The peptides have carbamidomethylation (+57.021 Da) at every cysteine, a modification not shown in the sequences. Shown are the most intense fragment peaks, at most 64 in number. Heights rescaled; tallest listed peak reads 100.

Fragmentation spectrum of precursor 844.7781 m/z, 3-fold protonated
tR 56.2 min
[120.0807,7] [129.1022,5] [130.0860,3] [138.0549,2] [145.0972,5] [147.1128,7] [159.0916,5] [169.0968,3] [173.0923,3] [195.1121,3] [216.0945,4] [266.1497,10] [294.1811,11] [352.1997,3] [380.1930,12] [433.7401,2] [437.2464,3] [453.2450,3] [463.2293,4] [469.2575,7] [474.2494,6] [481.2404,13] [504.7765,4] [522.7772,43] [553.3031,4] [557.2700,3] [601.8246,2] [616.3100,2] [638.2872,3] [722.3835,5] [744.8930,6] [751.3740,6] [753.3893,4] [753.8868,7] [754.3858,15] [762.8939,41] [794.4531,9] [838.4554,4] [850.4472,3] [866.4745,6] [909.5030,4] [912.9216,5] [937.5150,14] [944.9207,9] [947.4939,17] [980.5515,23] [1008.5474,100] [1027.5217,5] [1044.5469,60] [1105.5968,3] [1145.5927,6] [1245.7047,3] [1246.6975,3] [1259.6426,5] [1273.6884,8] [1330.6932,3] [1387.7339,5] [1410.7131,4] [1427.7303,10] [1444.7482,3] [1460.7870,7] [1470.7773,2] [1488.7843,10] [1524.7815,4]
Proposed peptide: VDGERPVIAAPPANTPPQSNNIFK
Assignment confidence: 0.99
Modifications: none | Chemical formula: C112H178N32O35 | Calculated monoisotopic mass: 2531.3132 Da | Intensity explained: 86% | Protein match: Proteoglycan 4b (prg4b, A0A8C4IS11) | Location: 709-732 | Order taken from the database: V1-R5, P6-V7, S19-I22
Fragment matches:
[120.0807,7] [immonium F] [129.1022,5] [y1-H2O] [130.0860,3] [y1-NH3] [138.0549,2] [unknown] [145.0972,5] [unknown] [147.1128,7] [y1] [159.0916,5] [unknown] [169.0968,3] [int. AP] [173.0923,3] [unknown] [195.1121,3] [int. PP] [216.0945,4] [unknown] [266.1497,10] [int. APP] [294.1811,11] [y2] [352.1997,3] [unknown] [380.1930,12] [int. PPAN] [433.7401,2] [b8^2+] [437.2464,3] [unknown] [453.2450,3] [unknown] [463.2293,4] [unknown] [469.2575,7] [b9^2+] [474.2494,6] [y8^2+] [481.2404,13] [int. PPANT] [504.7765,4] [b10^2+] [522.7772,43] [y9^2+] [553.3031,4] [b11^2+] [557.2700,3] [b5] [601.8246,2] [b12^2+] [616.3100,2] [unknown] [638.2872,3] [int. PPQSNN] [722.3835,5] [y6] [744.8930,6] [b15^2+] [751.3740,6] [unknown] [753.3893,4] [b7] [753.8868,7] [y14-H2O^2+] [754.3858,15] [y14-NH3^2+] [762.8939,41] [y14^2+] [794.4531,9] [unknown] [838.4554,4] [unknown] [850.4472,3] [y7] [866.4745,6] [b8] [909.5030,4] [unknown] [912.9216,5] [unknown] [937.5150,14] [b9] [944.9207,9] [unknown] [947.4939,17] [y8] [980.5515,23] [a10] [1008.5474,100] [b10] [1027.5217,5] [y9-NH3] [1044.5469,60] [y9] [1105.5968,3] [b11] [1145.5927,6] [y10] [1245.7047,3] [unknown] [1246.6975,3] [unknown] [1259.6426,5] [y11] [1273.6884,8] [b13] [1330.6932,3] [unknown] [1387.7339,5] [b14] [1410.7131,4] [y13-NH3] [1427.7303,10] [y13] [1444.7482,3] [unknown] [1460.7870,7] [a15] [1470.7773,2] [b15-H2O] [1488.7843,10] [b15] [1524.7815,4] [y14]

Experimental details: Species sampled: Dicentrarchus labrax. The study characterises the serum proteome of European sea bass by shotgun proteomics and compares serum from fish vaccinated against red-spotted grouper nervous necrosis nodavirus (RGNNV) with serum from unvaccinated fish. The sample: material: blood serum. Protein cleavage by trypsin. For these measurements the instrument was Orbitrap Exploris 480.